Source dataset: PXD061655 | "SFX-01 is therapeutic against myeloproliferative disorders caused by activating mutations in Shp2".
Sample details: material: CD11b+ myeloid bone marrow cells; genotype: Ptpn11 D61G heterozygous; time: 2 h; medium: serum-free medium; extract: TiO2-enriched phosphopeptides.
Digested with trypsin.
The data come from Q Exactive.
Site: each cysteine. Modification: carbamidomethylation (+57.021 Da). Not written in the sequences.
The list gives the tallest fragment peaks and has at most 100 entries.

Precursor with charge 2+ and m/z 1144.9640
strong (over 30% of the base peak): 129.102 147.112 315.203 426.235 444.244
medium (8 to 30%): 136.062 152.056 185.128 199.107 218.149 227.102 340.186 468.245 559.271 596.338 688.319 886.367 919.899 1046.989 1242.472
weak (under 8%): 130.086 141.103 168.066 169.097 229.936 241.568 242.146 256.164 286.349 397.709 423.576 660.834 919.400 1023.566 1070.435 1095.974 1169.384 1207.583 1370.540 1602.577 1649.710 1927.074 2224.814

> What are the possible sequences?
1. IAAPELQKGDS(ph)DS(ph)EEDEPAK [almost certain]

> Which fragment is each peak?
147.11: y1; 218.15: y2; 315.20: y3; 444.24: y4; 559.27: y5; 688.32: y6; 185.13: b2; 256.16: b3; 129.10: y1-H2O; 130.09: y1-NH3; 426.24: y4-H2O; 1207.58: b12-H3PO4; 1095.97: parent-H3PO4^2; 141.10: AP-CO internal; 169.10: AP internal; 199.11: PE-CO internal; 227.10: PE internal; 340.19: PEL internal; 468.25: PELQ internal; 596.34: PELQK internal

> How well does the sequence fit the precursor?
m/z (calc) = 1144.9640; error = 0.0 ppm.

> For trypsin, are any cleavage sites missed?
Yes, 1: after K8.

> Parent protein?
Papillary Renal Cell carcinoma (Translocation-associated) (Prcc, Q9EQC8), residues 147 to 166.